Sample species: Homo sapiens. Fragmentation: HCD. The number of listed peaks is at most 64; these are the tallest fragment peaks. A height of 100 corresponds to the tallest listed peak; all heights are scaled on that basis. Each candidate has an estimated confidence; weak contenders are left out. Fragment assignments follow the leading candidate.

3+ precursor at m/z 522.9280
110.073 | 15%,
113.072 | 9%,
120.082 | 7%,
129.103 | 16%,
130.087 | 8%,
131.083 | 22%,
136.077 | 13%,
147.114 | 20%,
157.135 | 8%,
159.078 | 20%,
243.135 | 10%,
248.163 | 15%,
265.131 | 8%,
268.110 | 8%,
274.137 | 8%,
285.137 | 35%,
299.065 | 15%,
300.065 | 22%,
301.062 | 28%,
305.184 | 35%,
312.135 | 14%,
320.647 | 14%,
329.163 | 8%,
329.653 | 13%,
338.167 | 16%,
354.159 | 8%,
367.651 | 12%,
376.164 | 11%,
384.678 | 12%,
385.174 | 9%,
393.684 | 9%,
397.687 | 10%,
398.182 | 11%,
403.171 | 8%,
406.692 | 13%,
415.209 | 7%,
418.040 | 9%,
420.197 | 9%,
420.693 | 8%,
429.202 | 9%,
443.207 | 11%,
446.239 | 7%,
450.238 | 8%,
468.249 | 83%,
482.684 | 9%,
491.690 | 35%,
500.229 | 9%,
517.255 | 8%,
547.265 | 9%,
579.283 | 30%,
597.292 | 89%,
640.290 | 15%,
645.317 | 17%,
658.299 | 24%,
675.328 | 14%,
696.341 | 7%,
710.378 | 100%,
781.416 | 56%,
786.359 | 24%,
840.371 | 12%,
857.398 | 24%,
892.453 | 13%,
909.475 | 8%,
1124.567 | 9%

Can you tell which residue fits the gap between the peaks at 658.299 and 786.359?
Between the peaks lies a gap of 128.060, matching glutamine (Q), for which the residue mass is 128.059.

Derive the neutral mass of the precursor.
With 1.00728 as the proton mass, (m/z − 1.00728) × 3 = 1565.762 Da.

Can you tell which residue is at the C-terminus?
Lysine (K)

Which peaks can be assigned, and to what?
147.114 (y1+ +K), 248.163 (y2+ +T), 305.184 (y3+ +G), 468.249 (y4+ +Y), 597.292 (y5+ +E), 710.378 (y6+ +L), 781.416 (y7+ +A), 909.475 (y8+ +Q), 1124.567 (y10+ +SQ), 159.078 (b2+ +GT), 443.207 (b4+ +FH), 658.299 (b6+ +SQ), 329.653 (b6++), 786.359 (b7+ +Q), 393.684 (b7++), 857.398 (b8+ +A), 429.202 (b8++), 129.103 (y1-H2O+), 130.087 (y1-NH3+), 450.238 (y4-H2O+), 579.283 (y5-H2O+), 892.453 (y8-NH3+), 446.239 (y8-H2O++), 696.341 (y12-NH3++), 640.290 (b6-H2O+), 320.647 (b6-H2O++), 384.678 (b7-H2O++), 385.174 (b7-NH3++), 840.371 (b8-NH3+), 420.197 (b8-H2O++), 420.693 (b8-NH3++), 131.083 (a2+), 415.209 (a4+), 517.255 (precursor-NH3+++), 243.135 (internal-LE), 285.137 (internal-FH), 500.229 (internal-FHSQ), 110.073 (imm H), 120.082 (imm F), 136.077 (imm Y)

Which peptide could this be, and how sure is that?
GTFHSQQALEYGTK
Conf.: 0.99
Close rivals: -